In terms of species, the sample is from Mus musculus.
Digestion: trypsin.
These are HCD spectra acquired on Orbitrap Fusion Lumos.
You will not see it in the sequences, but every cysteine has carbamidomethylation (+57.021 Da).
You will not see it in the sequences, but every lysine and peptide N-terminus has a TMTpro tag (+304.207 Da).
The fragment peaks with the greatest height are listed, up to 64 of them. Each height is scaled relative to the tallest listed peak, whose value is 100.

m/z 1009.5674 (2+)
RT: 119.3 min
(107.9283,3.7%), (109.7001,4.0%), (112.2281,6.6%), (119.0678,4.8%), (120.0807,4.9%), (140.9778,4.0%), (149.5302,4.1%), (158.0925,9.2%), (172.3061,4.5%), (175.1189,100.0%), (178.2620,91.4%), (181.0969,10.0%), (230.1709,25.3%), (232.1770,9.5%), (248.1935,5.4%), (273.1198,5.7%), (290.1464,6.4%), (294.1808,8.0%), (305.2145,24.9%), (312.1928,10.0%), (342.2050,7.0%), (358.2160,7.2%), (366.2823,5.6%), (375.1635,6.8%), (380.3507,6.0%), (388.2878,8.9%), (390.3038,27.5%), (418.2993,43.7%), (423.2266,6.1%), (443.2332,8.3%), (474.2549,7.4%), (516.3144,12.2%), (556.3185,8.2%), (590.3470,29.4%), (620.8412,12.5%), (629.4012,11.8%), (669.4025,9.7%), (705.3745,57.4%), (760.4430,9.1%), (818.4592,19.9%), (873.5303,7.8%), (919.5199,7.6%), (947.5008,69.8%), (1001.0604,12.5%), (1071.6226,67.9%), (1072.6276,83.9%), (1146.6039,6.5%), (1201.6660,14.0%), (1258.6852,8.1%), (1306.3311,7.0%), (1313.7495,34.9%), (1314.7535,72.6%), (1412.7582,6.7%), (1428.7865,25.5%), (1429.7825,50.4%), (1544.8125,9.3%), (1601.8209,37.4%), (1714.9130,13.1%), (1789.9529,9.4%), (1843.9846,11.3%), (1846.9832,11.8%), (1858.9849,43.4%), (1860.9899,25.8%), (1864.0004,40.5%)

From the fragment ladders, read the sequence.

The neutral mass is 2017.120 Da for the 2+ precursor at m/z 1009.5674.

y series, read from the C-terminus, starting from water plus a proton (19.018):
y1 175.1189: +156.1011 = R
y2 290.1464: +115.0275 = D
y4 516.3144: +226.1680 = a gap consistent with L/I + L/I
y5 629.4012: +113.0868 = L/I
y6 760.4430: +131.0418 = M
y7 873.5303: +113.0873 = L/I
y9 1071.6226: +198.0923 = a gap (could be P + T, in either order)
y11 1313.7495: +242.1269 = a gap (could be E + L/I, in either order)
y12 1428.7865: +115.0370 = D
From the last y ion up to MH+: 589.34 = a gap (could be E + R, or V + W, after taking off the terminal +304.21, in either order)

Start at 1.007 (a proton) and follow the b series from the N-terminus:
b1 418.2993: +417.2920 = L/I with the terminal +304.21
b3 590.3470: +172.0477 = a gap (could be D + G, in either order)
b4 705.3745: +115.0275 = D
b5 818.4592: +113.0847 = L/I
b6 947.5008: +129.0416 = E
b? 1258.6852: +311.1844 = a gap, left open

That gives L(172.0477 Da)DLE(198.0923 Da)LML(226.1680 Da)DR; these steps do not settle the rest. Each L may be isoleucine.

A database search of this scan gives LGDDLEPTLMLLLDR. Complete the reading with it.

- GD: calculated 172.048, observed 172.0477
- PT: calculated 198.100, observed 198.0923
- LL: calculated 226.168, observed 226.1680
Total: 2017.109 Da calculated, 2017.120 Da from the precursor.

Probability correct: 0.99
Annotated peaks: 175.1189: y1; 290.1464: y2; 516.3144: y4; 629.4012: y5; 760.4430: y6; 873.5303: y7; 1071.6226: y9; 1313.7495: y11; 1428.7865: y12; 418.2993: b1; 590.3470: b3; 705.3745: b4; 818.4592: b5; 947.5008: b6; 1258.6852: b9; 158.0925: y1-NH3; 273.1198: y2-NH3; 390.3038: a1; 294.1808: int(PTL-H2O); 312.1928: int(PTL); 342.2050: int(LLD); 358.2160: int(LML); 443.2332: int(PTLM); 556.3185: int(PTLML); 669.4025: int(PTLMLL); 305.2145: intact tag; 1072.6276: y9 iso1